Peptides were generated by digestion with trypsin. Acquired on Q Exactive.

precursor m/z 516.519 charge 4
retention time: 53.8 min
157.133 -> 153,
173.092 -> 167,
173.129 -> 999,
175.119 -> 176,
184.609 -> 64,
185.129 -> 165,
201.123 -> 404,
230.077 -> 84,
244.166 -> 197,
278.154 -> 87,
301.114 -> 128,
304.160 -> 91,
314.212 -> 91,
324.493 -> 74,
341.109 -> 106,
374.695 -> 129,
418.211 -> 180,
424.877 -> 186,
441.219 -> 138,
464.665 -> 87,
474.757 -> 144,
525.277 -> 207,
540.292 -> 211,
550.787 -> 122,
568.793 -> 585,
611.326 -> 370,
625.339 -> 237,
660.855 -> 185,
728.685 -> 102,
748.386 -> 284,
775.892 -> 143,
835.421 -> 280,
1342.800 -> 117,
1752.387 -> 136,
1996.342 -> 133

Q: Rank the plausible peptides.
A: SLLAENDALSTLSHAVHER (almost certain, 99%)

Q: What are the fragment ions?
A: int. LA-CO 157.13 | a2 173.13 | y1 175.12 | int. LA 185.13 | b2 201.12 | int. ND 230.08 | int. NDA 301.11 | y2 304.16 | b3 314.21 | y6^2+ 374.70 | y7^2+ 418.21 | y3 441.22 | y8^2+ 474.76 | y9^2+ 525.28 | y4 540.29 | y10^2+ 568.79 | y5 611.33 | y11^2+ 625.34 | y12^2+ 660.86 | y6 748.39 | y7 835.42

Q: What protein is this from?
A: Uncharacterized protein LOC103508110 isoform X1 (LOC103508110, A0A3Q0IR07), residues 369 to 387.

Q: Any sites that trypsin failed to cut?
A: Zero missed sites.